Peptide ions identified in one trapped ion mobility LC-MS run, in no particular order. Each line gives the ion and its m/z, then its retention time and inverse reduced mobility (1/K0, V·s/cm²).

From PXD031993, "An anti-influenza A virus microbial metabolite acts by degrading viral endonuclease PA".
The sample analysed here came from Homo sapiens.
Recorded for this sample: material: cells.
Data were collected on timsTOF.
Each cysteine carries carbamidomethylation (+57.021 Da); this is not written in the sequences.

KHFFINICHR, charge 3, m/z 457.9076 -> 1/K0 0.780, RT 20.2 min
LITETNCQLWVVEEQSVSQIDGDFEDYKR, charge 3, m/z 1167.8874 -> 1/K0 1.112, RT 78.6 min
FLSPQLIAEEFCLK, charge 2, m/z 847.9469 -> 1/K0 1.105, RT 83.4 min
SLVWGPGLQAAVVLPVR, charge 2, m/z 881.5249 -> 1/K0 1.099, RT 81.5 min
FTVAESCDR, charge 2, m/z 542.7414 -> 1/K0 0.869, RT 15.5 min
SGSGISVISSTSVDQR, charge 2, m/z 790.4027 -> 1/K0 1.067, RT 33.4 min
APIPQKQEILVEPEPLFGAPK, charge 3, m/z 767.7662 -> 1/K0 0.948, RT 60.4 min
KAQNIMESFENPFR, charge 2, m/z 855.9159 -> 1/K0 1.084, RT 56.9 min
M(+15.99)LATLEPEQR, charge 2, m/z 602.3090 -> 1/K0 0.910, RT 23.3 min
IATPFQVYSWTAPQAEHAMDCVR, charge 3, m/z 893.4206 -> 1/K0 1.081, RT 71.0 min
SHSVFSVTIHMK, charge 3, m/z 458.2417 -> 1/K0 0.792, RT 33.3 min
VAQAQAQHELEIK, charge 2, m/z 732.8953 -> 1/K0 1.064, RT 16.9 min
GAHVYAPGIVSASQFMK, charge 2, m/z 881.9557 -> 1/K0 1.129, RT 50.2 min
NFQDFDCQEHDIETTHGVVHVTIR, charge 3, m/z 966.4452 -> 1/K0 1.149, RT 43.1 min
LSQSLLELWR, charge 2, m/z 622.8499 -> 1/K0 0.932, RT 71.6 min
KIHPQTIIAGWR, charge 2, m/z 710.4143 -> 1/K0 1.009, RT 32.4 min
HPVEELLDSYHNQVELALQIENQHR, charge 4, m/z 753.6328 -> 1/K0 0.994, RT 68.8 min
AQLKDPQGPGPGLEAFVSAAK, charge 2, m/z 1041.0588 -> 1/K0 1.336, RT 73.2 min
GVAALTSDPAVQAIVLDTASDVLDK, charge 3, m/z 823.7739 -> 1/K0 1.047, RT 87.7 min
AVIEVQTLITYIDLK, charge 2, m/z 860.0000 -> 1/K0 1.099, RT 85.8 min
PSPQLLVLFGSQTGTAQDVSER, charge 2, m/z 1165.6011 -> 1/K0 1.294, RT 73.2 min
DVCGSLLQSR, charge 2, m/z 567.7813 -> 1/K0 0.905, RT 31.3 min
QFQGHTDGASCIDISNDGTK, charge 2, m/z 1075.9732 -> 1/K0 1.197, RT 22.6 min
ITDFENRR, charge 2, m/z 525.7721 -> 1/K0 0.872, RT 9.4 min
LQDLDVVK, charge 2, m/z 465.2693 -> 1/K0 0.827, RT 29.4 min
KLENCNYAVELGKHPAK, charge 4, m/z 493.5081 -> 1/K0 0.822, RT 15.8 min
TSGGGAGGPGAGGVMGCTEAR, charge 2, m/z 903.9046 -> 1/K0 1.094, RT 18.4 min
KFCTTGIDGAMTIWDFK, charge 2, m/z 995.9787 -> 1/K0 1.184, RT 69.8 min
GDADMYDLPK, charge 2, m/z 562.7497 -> 1/K0 0.885, RT 32.1 min
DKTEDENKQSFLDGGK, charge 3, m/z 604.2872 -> 1/K0 0.834, RT 13.5 min